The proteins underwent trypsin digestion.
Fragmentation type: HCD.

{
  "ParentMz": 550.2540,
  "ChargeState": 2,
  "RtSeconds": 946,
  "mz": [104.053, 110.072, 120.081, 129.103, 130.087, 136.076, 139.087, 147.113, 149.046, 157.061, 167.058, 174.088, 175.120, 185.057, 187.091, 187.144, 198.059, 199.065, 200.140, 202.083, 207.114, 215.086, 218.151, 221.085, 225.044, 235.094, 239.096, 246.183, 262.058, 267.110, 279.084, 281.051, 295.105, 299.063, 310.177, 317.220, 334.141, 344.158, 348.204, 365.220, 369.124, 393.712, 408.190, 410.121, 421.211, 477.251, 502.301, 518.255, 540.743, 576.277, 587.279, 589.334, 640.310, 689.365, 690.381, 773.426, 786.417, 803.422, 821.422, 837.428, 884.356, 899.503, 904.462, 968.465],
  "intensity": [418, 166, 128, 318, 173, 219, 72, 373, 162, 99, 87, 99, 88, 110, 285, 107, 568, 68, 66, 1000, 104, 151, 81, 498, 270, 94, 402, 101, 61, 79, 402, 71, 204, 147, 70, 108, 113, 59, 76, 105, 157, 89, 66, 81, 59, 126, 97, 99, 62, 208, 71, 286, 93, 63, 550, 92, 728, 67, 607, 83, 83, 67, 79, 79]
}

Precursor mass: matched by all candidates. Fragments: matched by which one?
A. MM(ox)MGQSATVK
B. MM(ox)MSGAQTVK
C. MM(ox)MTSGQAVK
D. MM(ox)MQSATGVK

C fits best. The counts of b and y ions that match are 7 for A, 7 for B, 10 for C and 7 for D.

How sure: good, 90%
Other candidates: M(ox)MMTSGQAVK [speculative, 10%]
Matched peaks (first sequence):
104.053 Imm-M
129.103 y1-H2O
130.087 y1-NH3
147.113 y1
215.086 b2-CH4SO
246.183 y2
279.084 b2
317.220 y3
344.158 int(SGQA)
410.121 b3
502.301 y5
518.255 precursor-CH4SO++
589.334 y6
690.381 y7
821.422 y8
904.462 y9-CH4SO
968.465 y9